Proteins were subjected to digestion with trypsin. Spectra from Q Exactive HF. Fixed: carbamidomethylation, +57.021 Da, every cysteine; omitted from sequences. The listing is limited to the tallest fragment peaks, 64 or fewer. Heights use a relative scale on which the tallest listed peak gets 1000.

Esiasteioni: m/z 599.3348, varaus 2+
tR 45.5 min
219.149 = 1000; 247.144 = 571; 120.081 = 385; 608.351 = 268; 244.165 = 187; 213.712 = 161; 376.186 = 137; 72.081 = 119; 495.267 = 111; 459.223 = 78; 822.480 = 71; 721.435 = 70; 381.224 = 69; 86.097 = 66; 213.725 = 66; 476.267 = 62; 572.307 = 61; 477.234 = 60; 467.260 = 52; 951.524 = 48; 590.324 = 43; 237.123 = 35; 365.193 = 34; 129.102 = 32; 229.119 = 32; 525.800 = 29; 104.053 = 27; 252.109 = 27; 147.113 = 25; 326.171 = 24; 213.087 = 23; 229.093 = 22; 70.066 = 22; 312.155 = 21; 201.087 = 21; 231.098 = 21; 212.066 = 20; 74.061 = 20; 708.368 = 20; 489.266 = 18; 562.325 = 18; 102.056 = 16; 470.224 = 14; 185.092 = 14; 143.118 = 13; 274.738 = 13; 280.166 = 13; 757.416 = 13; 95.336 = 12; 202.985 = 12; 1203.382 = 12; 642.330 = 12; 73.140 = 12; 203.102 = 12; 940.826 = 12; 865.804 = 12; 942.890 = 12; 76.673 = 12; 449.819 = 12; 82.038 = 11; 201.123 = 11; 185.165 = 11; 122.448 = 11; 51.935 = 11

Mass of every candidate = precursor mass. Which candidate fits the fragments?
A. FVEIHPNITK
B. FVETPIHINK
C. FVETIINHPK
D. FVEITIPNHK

C, namely FVETIINHPK.

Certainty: 99%
What each peak is: 70.066 (immonium P), 72.081 (immonium V), 74.061 (immonium T), 86.097 (immonium L/I), 102.056 (immonium E), 120.081 (immonium F), 129.102 (y1-H2O), 147.113 (y1), 201.123 (int(VE-CO)), 203.102 (int(ET-CO)), 213.087 (int(ET-H2O)), 219.149 (a2), 229.119 (int(VE)), 231.098 (int(ET)), 244.165 (y2), 247.144 (b2), 252.109 (int(NH)), 365.193 (int(INH)), 376.186 (b3), 381.224 (y3), 459.223 (b4-H2O), 467.260 (y8-H2O²⁺), 476.267 (y8²⁺), 477.234 (b4), 495.267 (y4), 525.800 (y9²⁺), 562.325 (a5), 572.307 (b5-H2O), 590.324 (b5), 608.351 (y5), 721.435 (y6), 822.480 (y7), 951.524 (y8)